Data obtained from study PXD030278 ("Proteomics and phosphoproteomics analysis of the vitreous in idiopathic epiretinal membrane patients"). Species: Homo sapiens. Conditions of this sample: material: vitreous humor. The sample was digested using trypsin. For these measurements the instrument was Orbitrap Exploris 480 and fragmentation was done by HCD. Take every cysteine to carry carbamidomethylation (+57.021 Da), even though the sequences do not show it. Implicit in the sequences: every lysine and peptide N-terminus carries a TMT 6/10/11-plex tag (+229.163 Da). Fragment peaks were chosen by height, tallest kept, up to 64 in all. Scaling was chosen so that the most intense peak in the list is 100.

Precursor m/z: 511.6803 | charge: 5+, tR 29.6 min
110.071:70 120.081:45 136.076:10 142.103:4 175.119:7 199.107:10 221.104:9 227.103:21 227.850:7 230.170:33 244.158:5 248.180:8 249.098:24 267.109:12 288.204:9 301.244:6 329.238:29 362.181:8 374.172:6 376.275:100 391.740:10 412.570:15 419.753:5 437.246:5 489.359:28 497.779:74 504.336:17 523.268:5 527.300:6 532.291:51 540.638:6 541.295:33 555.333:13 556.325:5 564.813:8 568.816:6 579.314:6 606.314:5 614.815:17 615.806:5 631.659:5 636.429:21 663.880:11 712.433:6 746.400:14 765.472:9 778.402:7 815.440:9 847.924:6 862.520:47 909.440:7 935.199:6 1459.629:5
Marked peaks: y1 +K at 376.275, y2 +L at 489.359, y3 +F at 636.429, y4 +E at 765.472, y5 +P at 862.520, y7^2 +EH at 564.813, y9^2 +VV at 663.880, b1 +V at 329.238, b3 +PE at 555.333, b5^2 +AR at 391.740, b7^2 +PN(deam) at 497.779, b8^2 +S at 541.295, b9^2 +M(ox) at 614.815, b12^2 +VVE at 778.402, b8-H2O^2 at 532.291, a1 at 301.244, internal-PE-CO at 199.107, internal-PE at 227.103, internal-EH-H2O at 249.098, internal-EH at 267.109, internal-PEF at 374.172, Imm-H at 110.071, Imm-F at 120.081, whole tag at 230.170
Peptide call: VPEARPN(deam)SM(ox)VVEHPEFLK (98%)
Chemical formula: C109[13C]8H186N26[15N]2O33S; Theoretical neutral mass: 2553.3667 Da; Explained intensity: 76%; Protein: Gelsolin (GSN, P06396); Residues: 44-61; Species: Homo sapiens; Neutral mass: 2553.365 Da; Order not fixed by the main ion series: P2-E3, A4-R5, P6-N7